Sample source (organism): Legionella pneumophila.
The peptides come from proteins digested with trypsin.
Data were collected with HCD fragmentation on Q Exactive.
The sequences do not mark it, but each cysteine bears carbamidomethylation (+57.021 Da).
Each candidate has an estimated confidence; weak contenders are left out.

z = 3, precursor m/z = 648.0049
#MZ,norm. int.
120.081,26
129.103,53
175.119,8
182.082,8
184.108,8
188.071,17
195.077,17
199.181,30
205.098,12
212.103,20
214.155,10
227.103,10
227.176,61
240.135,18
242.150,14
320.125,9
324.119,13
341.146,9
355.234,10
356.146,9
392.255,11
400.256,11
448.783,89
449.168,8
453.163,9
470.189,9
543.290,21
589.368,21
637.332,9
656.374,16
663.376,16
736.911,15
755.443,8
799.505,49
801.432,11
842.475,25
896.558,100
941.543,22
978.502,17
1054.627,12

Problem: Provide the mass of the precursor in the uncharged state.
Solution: It comes to 1940.993 Da, via (m/z − 1.00728) × 3.

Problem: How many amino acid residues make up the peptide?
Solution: It has 17 residues.

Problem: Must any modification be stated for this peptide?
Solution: Negative.

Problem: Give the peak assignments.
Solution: 175.12 y1, 589.37 y5, 799.51 y7, 400.26 y7^2+, 896.56 y8, 448.78 y8^2+, 663.38 y12^2+, 736.91 y13^2+, 801.43 y14^2+, 212.10 b2, 341.15 b3, 470.19 b4, 195.08 b2-17, 324.12 b3-17, 453.16 b4-17, 184.11 a2, 199.18 int LI-28, 205.10 int FG, 227.10 int PE, 227.18 int LI, 320.13 int FGD, 356.15 int PEE, 449.17 int EFGD, 120.08 Imm-F

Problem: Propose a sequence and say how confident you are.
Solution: NPEEFGDEKPPITSLIR
Confidence in the match: firm, 99%

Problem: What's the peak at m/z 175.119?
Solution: At m/z 175.119 the ion is y1, which denotes the last residue (R), charge 1+.

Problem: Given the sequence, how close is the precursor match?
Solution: Error +4.4 ppm vs. calculated m/z 648.0021.

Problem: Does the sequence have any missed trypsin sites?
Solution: No missed sites.